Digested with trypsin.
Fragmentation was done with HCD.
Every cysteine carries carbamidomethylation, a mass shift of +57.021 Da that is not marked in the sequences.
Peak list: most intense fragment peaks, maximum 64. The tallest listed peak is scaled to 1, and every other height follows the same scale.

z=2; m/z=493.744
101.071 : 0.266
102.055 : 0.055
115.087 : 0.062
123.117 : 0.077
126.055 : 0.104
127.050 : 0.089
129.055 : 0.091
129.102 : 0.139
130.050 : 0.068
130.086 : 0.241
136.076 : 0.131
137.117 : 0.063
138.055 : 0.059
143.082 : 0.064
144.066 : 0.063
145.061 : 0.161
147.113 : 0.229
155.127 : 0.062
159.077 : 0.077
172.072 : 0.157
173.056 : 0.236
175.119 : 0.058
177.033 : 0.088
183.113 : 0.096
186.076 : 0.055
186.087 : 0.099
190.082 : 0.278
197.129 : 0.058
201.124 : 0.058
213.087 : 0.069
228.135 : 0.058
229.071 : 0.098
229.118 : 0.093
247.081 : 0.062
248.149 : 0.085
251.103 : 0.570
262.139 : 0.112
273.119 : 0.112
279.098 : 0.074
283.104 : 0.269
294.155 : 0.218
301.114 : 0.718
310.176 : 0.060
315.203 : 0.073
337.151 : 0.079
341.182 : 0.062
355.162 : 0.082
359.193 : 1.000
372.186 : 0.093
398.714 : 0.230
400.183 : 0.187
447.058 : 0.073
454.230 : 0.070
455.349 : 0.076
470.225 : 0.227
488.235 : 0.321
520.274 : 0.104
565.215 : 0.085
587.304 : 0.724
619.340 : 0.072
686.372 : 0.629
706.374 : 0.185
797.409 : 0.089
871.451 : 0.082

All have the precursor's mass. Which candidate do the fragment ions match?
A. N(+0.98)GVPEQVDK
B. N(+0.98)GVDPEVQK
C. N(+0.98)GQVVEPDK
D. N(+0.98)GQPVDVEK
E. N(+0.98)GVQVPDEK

Answer: C
Matched b and y ions stand at 4 for A, 3 for B, 11 for C, 5 for D and 7 for E.

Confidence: confident
Fragment ions:
m/z 101.07: Q immonium
m/z 102.06: E immonium
m/z 129.10: y1-H2O
m/z 130.09: y1-NH3
m/z 145.06: a2
m/z 147.11: y1
m/z 173.06: b2
m/z 186.09: GQ internal
m/z 201.12: VE-CO internal
m/z 213.09: PD internal
m/z 228.14: QV internal
m/z 229.12: VE internal
m/z 262.14: y2
m/z 273.12: a3
m/z 283.10: b3-H2O
m/z 294.16: y5²⁺
m/z 301.11: b3
m/z 341.18: y3-H2O
m/z 359.19: y3
m/z 372.19: a4
m/z 398.71: y7-H2O²⁺
m/z 400.18: b4
m/z 470.23: y4-H2O
m/z 488.24: y4
m/z 587.30: y5
m/z 686.37: y6
m/z 797.41: y7-NH3
m/z 871.45: y8